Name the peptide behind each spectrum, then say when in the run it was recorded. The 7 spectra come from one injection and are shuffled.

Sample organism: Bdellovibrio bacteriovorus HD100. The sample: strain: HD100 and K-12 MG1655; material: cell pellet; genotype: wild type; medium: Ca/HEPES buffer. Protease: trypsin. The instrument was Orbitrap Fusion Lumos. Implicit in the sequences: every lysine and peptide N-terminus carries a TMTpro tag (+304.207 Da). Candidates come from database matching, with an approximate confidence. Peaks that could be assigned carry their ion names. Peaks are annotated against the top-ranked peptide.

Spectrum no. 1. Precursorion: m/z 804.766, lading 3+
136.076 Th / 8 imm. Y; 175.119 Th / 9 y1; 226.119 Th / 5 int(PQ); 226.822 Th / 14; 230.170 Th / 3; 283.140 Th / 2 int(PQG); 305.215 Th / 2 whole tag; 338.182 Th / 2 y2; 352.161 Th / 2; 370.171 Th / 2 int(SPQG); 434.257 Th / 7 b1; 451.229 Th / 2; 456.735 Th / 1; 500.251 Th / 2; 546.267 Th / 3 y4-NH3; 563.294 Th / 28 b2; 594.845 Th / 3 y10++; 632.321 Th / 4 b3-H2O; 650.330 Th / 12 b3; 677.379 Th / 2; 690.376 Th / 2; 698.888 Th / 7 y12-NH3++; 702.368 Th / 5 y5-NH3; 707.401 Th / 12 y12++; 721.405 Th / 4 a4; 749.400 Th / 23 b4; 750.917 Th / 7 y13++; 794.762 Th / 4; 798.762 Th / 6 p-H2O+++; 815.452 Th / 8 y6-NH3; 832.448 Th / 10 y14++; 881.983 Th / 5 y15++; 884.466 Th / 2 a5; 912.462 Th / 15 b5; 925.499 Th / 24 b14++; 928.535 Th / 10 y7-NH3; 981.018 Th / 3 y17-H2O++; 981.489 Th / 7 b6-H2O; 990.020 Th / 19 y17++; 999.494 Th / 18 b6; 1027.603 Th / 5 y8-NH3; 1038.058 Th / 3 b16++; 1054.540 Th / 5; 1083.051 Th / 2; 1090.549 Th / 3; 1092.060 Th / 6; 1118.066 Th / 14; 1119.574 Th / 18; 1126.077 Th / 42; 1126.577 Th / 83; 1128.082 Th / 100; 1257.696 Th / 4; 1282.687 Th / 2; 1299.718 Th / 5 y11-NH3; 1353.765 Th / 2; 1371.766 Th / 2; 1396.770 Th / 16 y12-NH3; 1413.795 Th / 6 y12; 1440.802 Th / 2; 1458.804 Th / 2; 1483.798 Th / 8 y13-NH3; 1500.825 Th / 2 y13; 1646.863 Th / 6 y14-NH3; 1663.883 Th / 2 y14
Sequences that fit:
#1 EESVYSPQGSVLLRPQYR: 99%
RT (min): 62.3

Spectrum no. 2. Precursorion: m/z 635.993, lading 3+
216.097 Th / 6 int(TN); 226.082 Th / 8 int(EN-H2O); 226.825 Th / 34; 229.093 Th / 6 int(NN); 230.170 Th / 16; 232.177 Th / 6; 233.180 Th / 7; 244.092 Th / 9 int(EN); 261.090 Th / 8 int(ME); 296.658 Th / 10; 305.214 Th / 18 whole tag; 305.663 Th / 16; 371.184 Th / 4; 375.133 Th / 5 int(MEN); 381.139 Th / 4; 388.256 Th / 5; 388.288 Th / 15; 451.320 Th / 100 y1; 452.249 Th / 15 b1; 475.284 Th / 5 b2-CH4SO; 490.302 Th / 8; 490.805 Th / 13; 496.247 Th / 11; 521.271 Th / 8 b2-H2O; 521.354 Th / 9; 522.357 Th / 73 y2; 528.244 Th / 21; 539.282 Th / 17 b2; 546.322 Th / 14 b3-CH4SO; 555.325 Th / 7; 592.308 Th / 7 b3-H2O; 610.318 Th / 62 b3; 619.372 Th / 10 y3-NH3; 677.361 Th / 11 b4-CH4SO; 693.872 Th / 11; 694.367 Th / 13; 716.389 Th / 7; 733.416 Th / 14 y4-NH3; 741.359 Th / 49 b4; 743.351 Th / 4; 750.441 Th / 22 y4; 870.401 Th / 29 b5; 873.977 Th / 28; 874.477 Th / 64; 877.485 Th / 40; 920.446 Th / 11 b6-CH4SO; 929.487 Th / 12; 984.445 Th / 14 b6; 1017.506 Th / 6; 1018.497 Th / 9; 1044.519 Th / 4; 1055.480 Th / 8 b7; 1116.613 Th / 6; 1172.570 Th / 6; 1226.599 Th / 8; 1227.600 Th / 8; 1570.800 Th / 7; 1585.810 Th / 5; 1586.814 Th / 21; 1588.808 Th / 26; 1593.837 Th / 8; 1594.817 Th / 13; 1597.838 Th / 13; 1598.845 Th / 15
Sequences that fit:
#1 M(ox)SAMENATNNAK: 99%
RT (min): 41.9

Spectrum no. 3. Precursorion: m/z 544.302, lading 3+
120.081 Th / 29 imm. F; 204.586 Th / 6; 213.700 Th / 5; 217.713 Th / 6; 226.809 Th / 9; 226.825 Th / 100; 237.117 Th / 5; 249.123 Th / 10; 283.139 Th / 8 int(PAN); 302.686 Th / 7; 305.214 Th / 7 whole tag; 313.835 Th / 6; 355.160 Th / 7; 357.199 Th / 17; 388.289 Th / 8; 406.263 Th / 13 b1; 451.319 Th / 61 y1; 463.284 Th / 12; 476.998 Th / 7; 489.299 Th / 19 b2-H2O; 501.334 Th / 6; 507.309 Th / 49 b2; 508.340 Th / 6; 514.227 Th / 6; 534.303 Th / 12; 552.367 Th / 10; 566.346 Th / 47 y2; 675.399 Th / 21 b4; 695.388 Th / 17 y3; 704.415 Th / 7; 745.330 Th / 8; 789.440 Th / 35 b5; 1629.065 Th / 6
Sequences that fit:
#1 TTPANFEDK: 99%
RT (min): 52.5

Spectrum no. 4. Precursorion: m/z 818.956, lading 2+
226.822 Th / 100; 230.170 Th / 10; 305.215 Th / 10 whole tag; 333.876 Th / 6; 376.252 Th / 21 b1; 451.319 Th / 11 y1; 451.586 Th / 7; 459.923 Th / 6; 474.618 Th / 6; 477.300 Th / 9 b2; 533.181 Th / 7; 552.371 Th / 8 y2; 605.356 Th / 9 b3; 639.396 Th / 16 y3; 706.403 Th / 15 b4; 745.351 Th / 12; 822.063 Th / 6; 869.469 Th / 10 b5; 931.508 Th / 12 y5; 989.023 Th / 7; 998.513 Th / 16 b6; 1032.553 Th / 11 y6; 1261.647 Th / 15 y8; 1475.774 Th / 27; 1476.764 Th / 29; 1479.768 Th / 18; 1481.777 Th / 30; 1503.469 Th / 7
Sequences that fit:
#1 ATQTYESTK: 99%
RT (min): 40.5

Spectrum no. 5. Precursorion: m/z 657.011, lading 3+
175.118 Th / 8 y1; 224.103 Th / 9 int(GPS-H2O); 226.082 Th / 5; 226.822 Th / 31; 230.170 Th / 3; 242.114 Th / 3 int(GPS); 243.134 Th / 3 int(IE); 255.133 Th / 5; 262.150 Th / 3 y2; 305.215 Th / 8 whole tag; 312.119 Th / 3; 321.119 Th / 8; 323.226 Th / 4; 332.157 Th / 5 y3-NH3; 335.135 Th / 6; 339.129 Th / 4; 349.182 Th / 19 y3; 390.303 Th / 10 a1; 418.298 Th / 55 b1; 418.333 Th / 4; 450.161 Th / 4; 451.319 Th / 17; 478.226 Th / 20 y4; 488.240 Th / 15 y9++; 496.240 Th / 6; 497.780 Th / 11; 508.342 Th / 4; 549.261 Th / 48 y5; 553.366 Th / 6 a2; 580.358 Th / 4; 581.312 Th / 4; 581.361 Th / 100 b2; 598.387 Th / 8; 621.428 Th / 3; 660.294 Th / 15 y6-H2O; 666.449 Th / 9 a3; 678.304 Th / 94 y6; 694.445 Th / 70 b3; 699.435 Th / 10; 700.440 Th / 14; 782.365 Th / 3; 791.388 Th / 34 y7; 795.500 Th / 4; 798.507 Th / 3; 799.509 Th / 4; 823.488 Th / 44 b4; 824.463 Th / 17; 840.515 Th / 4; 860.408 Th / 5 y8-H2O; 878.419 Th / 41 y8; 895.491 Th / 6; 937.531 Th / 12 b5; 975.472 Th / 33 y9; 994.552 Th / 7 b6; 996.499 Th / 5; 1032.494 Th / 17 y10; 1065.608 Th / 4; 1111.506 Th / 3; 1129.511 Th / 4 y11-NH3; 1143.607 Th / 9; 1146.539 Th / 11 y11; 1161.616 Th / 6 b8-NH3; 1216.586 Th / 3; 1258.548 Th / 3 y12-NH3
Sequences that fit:
#1 IYIENGPSIEAESSR: 99%
RT (min): 64.2

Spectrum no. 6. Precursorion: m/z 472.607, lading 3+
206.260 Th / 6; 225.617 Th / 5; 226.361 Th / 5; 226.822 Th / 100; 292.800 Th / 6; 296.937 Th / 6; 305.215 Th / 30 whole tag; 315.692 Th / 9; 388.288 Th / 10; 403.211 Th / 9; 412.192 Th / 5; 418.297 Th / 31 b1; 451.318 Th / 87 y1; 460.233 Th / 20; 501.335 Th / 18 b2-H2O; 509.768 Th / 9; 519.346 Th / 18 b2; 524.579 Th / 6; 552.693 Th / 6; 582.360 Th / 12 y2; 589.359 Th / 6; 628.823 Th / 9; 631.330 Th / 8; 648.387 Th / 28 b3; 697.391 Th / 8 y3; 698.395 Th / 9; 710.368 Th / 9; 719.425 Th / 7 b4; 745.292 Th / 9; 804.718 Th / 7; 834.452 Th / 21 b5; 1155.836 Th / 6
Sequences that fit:
#1 LTEADMK: 99%
RT (min): 56.4

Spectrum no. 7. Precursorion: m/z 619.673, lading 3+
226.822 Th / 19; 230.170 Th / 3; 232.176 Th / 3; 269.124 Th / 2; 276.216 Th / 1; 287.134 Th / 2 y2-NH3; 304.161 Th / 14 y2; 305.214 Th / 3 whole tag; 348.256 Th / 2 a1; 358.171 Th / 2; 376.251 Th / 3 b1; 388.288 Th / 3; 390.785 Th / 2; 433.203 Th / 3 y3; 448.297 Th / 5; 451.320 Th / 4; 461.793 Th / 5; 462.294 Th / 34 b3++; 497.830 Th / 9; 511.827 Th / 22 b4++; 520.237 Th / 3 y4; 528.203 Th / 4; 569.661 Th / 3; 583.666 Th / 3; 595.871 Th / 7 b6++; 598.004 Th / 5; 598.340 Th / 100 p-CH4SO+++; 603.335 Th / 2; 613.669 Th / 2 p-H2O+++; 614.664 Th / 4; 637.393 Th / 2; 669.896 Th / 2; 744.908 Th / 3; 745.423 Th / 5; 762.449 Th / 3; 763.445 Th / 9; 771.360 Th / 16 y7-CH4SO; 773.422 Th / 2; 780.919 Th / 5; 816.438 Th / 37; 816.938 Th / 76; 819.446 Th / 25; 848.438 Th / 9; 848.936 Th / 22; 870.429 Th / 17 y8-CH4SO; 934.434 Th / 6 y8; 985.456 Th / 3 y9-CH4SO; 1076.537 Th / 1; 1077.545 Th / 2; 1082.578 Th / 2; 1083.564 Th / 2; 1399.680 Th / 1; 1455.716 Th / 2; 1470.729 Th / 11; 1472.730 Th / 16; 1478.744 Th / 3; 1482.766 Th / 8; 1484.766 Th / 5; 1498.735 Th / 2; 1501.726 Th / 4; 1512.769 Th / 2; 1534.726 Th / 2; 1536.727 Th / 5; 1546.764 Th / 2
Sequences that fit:
#1 AKDVPAM(ox)SEER: 99%
RT (min): 36.4